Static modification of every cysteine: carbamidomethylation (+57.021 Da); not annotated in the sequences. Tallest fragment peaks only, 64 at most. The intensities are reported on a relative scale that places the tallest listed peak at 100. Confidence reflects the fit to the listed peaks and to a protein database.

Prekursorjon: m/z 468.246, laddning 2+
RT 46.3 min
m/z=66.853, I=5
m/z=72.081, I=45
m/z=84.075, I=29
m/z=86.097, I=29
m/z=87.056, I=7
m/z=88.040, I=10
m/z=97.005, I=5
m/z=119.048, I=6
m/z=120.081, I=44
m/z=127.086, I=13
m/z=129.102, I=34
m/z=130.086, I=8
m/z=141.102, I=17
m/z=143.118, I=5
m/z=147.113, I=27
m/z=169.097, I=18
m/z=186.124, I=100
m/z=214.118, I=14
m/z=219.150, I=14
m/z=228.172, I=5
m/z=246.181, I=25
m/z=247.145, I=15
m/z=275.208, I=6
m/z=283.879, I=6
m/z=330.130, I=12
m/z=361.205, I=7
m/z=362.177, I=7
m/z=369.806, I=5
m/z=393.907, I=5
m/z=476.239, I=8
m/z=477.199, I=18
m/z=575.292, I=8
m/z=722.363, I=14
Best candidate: NVFVDDVK [very high, 99%]
Modified residues: none | Molecular formula: C42H66N10O14 | Theoretical neutral mass: 934.4760 Da | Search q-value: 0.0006 | From protein: Oligopeptide-binding protein AliB (aliB, P0A4G0) | Residues whose order the peaks leave open: N1-V2, F3-V4
Peak identities:
- a2, 186.124
- imm V, 72.081
- imm F, 120.081
- y1-H2O, 129.102
- y1, 147.113
- y2, 246.181
- int(FVDD), 477.199
- int(VF), 247.145
- b2, 214.118
- int(VF-CO), 219.150
- y6, 722.363
- int(VDD), 330.130
- imm D, 88.040
- y4, 476.239
- y1-NH3, 130.086
- b5, 575.292
- y3, 361.205
- a1, 87.056
- y2-H2O, 228.172

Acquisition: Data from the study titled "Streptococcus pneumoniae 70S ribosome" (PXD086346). organism=Streptococcus pneumoniae TIGR4. Sample conditions: strain: TIGR4; material: purified 70S ribosome; genotype: wild type; extract: in-gel trypsin digest, three gel slices. The peptides come from proteins digested with trypsin. Instrument used: Q Exactive HF.